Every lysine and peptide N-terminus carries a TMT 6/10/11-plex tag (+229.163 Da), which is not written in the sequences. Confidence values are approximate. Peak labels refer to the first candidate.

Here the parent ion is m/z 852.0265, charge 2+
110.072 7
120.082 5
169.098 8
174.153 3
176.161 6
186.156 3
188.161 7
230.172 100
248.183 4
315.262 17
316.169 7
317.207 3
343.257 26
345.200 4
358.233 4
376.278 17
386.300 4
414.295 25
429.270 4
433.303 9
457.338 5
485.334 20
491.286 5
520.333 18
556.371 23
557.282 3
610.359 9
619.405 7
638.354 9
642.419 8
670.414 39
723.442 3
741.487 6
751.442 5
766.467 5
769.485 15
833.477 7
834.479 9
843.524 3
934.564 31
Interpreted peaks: [(376.28, "y1"), (433.30, "y2"), (520.33, "y3"), (619.41, "y4"), (766.47, "y5"), (934.56, "y7"), (343.26, "b1"), (414.30, "b2"), (485.33, "b3"), (556.37, "b4"), (670.41, "b5"), (769.49, "b6"), (315.26, "a1"), (386.30, "a2"), (457.34, "a3"), (642.42, "a5"), (741.49, "a6"), (169.10, "internal PA"), (316.17, "internal PAF"), (120.08, "immonium F"), (230.17, "whole tag")]
Sequence: IAAANVPAFVSGK
Estimated probability: 0.99
Competing matches: nothing close
Formula: C73[13C]8H133N17[15N]2O20
Intensity explained: 80%
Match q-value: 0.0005
Neutral mass: 1702.038 Da

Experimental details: Peptides were generated by digestion with trypsin. Frag. method: HCD.